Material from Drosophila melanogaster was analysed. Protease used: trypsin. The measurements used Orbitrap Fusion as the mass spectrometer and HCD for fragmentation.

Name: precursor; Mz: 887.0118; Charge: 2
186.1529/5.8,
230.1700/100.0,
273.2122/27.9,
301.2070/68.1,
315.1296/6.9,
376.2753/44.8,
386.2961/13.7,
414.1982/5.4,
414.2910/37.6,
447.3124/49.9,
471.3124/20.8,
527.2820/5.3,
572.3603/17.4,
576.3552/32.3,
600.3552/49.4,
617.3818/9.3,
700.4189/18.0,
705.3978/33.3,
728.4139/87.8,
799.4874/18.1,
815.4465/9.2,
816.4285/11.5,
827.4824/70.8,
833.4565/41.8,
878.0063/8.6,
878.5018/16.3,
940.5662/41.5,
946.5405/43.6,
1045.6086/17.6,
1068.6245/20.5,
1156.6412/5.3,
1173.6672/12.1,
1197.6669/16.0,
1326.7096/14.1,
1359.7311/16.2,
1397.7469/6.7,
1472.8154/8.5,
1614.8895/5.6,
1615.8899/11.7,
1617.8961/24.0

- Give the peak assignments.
  - 376.2753: y1
- 447.3124: y2
- 576.3552: y3
- 705.3978: y4
- 833.4565: y5
- 946.5405: y6
- 1045.6086: y7
- 1173.6672: y8
- 1359.7311: y10
- 1472.8154: y11
- 301.2070: b1
- 414.2910: b2
- 471.3124: b3
- 600.3552: b4
- 728.4139: b5
- 827.4824: b6
- 940.5662: b7
- 1068.6245: b8
- 1197.6669: b9
- 1326.7096: b10
- 1397.7469: b11
- 815.4465: y5-H2O
- 816.4285: y5-NH3
- 1156.6412: y8-NH3
- 273.2122: a1
- 386.2961: a2
- 572.3603: a4
- 700.4189: a5
- 799.4874: a6
- 878.0063: precursor-H2O^2
- 878.5018: precursor-NH3^2
- 315.1296: internal GEQ
- 414.1982: internal GEQV
- 230.1700: whole tag

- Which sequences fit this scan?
  (tmt)-ALGEQVIQEEAK(tmt)
Match confidence: near certain
Close rivals: -